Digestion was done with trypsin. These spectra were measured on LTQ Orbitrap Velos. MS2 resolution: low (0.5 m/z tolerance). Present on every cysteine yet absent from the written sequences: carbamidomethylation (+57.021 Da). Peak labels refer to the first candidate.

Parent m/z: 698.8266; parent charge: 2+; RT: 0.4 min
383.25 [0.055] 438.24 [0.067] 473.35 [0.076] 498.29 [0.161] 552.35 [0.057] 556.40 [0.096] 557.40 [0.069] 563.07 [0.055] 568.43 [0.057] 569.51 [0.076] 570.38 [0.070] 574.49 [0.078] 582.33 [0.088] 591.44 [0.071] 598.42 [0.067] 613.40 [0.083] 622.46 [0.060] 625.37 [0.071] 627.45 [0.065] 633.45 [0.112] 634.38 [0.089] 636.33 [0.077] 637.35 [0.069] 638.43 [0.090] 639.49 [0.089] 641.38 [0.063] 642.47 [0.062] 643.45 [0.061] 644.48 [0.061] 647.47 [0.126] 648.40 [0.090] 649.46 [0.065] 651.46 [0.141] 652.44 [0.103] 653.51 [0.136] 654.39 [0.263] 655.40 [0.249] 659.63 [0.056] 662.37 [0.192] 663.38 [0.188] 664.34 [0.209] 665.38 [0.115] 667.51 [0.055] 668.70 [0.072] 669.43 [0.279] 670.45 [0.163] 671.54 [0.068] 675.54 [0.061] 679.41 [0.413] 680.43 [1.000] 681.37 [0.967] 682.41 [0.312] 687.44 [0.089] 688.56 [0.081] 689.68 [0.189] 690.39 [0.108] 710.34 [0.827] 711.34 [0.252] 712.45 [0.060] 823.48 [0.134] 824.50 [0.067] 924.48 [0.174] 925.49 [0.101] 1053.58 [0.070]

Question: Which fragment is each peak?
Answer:
y4	498.29
y5 +D	613.40
y6 +P	710.34
y7 +L	823.48
y8 +T	924.48
y9 +E	1053.58
b5	473.35
b7 +TL	687.44
b6-H2O	556.40
b7-H2O	669.43
parent-H2O++	689.68
y6 isotope	711.34
y7 isotope	824.50
y8 isotope	925.49

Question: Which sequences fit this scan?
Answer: SGQAETLPDHEGR, almost certain

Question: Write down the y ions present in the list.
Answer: y4, y5, y6, y7, y8 and y9.